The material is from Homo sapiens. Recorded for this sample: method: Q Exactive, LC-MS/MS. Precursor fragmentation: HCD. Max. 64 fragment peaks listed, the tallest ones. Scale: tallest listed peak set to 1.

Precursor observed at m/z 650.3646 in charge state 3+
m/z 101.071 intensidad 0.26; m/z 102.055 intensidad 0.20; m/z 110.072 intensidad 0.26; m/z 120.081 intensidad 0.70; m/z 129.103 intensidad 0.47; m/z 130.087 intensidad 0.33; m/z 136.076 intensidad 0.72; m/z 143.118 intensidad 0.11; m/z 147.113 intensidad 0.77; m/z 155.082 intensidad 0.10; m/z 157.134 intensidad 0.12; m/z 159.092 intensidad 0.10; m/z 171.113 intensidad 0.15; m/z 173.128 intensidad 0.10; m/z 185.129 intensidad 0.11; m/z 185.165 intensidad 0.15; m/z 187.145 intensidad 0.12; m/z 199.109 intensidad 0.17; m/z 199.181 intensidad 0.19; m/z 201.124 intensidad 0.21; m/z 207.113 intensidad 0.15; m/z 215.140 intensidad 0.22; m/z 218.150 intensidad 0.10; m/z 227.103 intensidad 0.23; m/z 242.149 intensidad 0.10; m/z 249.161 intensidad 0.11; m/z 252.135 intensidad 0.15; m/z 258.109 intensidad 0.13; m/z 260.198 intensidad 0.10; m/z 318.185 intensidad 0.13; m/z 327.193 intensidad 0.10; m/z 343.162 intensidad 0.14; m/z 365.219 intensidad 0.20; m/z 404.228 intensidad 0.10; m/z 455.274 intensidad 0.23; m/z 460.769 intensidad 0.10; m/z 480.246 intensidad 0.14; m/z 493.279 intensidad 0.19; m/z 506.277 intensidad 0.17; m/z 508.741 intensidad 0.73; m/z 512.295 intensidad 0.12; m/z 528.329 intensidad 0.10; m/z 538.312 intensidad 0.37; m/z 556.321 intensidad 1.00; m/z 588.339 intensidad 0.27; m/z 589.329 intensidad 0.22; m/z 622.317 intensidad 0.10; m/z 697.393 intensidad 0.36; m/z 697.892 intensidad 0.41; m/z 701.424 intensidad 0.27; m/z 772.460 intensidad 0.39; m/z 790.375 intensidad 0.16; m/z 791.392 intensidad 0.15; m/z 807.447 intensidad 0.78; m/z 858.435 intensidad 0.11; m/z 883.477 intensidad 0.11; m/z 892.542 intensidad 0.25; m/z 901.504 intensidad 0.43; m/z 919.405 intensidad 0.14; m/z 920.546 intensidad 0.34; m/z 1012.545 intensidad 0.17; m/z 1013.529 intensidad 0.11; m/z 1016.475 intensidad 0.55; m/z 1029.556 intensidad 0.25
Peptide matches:
  RQAVTPPGLQEAINDLVK (confident, 99%)
Modified residues: none; Molecular formula: C85H145N25O27; Precursor mass error: -1.1 ppm; Matched intensity: 66%; Bonds covered: 10 of 17; Protein: Phosphoacetylglucosamine mutase (PGM3, O95394); Position in protein: 469-486
Assigned peaks: {"immonium Q": 101.071, "immonium E": 102.055, "y1-H2O": 129.103, "y1-NH3": 130.087, "int. AV-CO": 143.118, "y1": 147.113, "int. PG": 155.082, "int. AI-CO": 157.134, "int. AV": 171.113, "int. VT-CO": 173.128, "int. AI": 185.129, "int. TP": 199.109, "int. VT": 201.124, "int. LQ": 242.149, "int. PPG": 252.135, "int. QE": 258.109, "b6-H2O²⁺": 318.185, "b6²⁺": 327.193, "int. IND": 343.162, "int. PPGL": 365.219, "b8²⁺": 404.228, "b4": 455.274, "b9²⁺": 460.769, "int. PPGLQ": 493.279, "y9-H2O²⁺": 506.277, "a5": 528.329, "b5-H2O": 538.312, "b5": 556.321, "y5": 588.339, "b11²⁺": 589.329, "y13²⁺": 697.393, "y13²⁺+i": 697.892, "y6": 701.424, "y7": 772.460, "b8": 807.447, "y8-H2O": 883.477, "a9": 892.542, "y8": 901.504, "b9": 920.546, "y9-NH3": 1012.545, "y9": 1029.556}